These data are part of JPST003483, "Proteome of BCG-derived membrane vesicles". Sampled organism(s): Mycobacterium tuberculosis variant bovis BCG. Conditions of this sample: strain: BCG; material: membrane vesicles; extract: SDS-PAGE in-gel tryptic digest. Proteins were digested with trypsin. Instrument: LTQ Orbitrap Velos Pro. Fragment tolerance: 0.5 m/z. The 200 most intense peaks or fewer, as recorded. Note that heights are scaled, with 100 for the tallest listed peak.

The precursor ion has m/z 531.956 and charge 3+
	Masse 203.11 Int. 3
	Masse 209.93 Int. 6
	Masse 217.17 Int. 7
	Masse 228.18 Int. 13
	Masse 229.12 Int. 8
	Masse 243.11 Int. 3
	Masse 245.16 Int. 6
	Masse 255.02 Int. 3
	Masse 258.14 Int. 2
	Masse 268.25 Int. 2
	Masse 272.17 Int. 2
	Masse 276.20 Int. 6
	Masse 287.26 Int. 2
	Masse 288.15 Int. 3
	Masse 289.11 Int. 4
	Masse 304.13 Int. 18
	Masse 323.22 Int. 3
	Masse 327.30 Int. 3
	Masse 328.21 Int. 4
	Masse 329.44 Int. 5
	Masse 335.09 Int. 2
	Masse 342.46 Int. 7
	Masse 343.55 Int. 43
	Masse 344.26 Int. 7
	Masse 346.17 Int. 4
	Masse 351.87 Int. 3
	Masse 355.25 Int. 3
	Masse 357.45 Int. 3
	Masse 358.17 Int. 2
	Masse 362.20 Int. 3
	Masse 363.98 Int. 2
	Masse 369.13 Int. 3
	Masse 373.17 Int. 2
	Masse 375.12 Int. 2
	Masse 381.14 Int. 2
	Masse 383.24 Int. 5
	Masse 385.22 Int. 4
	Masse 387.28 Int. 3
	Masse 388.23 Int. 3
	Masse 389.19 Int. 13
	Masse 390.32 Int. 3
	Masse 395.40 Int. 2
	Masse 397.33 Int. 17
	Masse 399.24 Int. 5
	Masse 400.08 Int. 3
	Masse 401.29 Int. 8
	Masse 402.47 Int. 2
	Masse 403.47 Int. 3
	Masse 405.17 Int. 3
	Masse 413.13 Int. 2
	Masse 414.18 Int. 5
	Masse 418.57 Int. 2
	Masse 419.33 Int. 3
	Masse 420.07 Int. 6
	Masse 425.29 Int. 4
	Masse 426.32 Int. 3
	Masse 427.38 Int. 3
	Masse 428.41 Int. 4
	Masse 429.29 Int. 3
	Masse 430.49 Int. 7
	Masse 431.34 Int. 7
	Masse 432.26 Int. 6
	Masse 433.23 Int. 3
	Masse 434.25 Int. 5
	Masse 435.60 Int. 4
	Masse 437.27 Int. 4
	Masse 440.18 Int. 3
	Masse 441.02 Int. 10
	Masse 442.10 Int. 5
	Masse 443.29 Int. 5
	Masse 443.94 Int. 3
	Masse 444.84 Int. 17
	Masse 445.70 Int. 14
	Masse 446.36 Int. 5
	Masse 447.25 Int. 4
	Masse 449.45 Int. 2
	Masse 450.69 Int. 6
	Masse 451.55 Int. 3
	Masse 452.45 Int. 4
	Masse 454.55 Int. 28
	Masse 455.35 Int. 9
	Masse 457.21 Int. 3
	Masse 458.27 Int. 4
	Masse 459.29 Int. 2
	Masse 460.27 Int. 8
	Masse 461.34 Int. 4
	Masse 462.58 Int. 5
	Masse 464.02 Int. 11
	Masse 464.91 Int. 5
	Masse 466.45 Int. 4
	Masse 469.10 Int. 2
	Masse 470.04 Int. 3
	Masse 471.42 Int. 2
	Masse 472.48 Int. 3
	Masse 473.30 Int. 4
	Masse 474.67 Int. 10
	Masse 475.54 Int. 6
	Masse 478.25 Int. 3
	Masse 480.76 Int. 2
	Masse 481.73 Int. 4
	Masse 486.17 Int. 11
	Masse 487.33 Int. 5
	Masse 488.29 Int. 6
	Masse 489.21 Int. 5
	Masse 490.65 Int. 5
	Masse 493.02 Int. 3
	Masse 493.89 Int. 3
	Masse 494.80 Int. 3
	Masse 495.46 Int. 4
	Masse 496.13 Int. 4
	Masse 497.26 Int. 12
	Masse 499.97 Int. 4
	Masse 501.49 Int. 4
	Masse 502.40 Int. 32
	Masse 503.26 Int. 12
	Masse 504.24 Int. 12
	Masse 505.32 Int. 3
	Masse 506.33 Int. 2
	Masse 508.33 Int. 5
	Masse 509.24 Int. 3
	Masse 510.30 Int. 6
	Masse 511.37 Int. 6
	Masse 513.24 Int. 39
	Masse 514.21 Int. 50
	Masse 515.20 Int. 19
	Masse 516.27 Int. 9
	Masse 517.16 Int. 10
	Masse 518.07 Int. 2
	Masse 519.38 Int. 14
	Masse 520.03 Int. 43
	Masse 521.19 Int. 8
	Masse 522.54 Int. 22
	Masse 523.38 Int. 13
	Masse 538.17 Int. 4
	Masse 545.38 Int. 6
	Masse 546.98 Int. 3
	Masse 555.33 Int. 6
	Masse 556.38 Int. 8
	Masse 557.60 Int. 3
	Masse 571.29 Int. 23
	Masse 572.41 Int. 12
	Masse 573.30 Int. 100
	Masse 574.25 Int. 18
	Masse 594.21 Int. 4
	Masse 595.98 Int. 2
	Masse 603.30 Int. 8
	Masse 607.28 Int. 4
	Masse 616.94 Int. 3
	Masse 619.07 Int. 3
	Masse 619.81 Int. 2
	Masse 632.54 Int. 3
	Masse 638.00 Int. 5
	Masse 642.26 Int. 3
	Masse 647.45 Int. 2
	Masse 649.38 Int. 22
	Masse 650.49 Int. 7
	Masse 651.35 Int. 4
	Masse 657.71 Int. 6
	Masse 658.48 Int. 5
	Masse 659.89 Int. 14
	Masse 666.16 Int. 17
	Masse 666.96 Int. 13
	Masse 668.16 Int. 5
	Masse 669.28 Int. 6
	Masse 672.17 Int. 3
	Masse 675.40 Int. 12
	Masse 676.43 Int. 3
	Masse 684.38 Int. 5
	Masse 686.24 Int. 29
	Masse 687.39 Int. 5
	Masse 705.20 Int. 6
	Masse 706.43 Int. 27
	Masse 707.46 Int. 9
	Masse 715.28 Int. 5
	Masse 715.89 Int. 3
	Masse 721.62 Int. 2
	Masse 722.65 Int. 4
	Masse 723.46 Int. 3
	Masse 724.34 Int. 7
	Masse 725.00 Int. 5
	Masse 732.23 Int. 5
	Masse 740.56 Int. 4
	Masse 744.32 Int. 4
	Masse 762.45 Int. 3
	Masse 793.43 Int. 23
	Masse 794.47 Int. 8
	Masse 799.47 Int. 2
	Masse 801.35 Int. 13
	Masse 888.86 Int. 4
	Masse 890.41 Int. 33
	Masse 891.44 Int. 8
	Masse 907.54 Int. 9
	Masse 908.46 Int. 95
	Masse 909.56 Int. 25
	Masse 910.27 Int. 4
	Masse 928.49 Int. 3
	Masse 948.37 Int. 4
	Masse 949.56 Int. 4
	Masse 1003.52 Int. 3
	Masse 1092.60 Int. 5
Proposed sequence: MLTNLIN[Deamidated]SGFILEK
Probability: 99%
Calculated mass: 1592.8484 Da
Intensity explained: 32%
Bond coverage: 11 of 13
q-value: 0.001
Protein match: Glutamine synthetase (glnA1, P9WN39)
Species: Mycobacterium tuberculosis
Precursor neutral mass: 1592.846 Da
Order not shown by the fragments: M1-L2, E13-K14
Matched peaks: 245.16 b2, 346.17 b3, 389.19 y3, 390.32 y3 iso1, 397.33 y7^2+, 444.84 b8^2+, 460.27 b4, 502.40 y4, 503.26 y4 iso1, 573.30 b5, 574.25 b5 iso1, 649.38 y5, 650.49 y5 iso1, 659.89 b12^2+, 675.40 y12^2+, 686.24 b6, 687.39 b6 iso1, 706.43 y6, 707.46 y6 iso1, 793.43 y7, 794.47 y7 iso1, 801.35 b7, 908.46 y8, 909.56 y8 iso1, 1092.60 b10